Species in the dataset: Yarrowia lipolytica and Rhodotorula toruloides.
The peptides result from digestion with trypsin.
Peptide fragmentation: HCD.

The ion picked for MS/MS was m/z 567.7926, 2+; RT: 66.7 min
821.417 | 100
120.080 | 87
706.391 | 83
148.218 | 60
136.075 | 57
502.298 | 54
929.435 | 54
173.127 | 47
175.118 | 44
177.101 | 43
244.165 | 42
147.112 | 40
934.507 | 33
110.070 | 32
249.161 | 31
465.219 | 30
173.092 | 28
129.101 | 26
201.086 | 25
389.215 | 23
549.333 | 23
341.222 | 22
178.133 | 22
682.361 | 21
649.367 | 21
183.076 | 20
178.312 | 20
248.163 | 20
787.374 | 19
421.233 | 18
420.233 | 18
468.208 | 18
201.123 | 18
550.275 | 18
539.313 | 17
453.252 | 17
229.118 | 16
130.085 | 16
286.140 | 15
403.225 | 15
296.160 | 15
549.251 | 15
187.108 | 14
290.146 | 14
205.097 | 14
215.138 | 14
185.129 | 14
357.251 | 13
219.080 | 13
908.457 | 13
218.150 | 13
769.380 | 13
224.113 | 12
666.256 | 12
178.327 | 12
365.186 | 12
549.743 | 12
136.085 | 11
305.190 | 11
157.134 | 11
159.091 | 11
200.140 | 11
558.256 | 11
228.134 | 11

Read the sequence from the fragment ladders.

The precursor ion at m/z 567.7926 carries charge 2+, so its neutral mass is 1133.571 Da.

We read the y series from the C-terminus, starting from water plus a proton (19.018):
y1 175.118: +156.100 = R
y2 290.146: +115.028 = D
y3 389.215: +99.069 = V
y4 502.298: +113.083 = L/I
y5 649.367: +147.069 = F
y6 706.391: +57.024 = G
y7 821.417: +115.026 = D
y8 934.507: +113.090 = L/I
Last y ion to MH+: 200.07 = possibly A + E

What the steps support is [200.07]LDGFLVDR; they leave the rest open. Read L as L or I.

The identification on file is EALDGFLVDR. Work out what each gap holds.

200.07 Da is EA, whose residues add up to 200.080.
Peptide mass: 1133.572 Da (calculated).

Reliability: secure, 99%
Ions assigned:
y_1 +R	175.118
y_2 +D	290.146
y_3 +V	389.215
y_4 +L	502.298
y_5 +F	649.367
y_6 +G	706.391
y_7 +D	821.417
y_8 +L	934.507
b_2 +EA	201.086
b_2-H2O	183.076
b_3-H2O	296.160
b_5-H2O	468.208
a_2	173.092
internal LDG	286.140
imm. F	120.080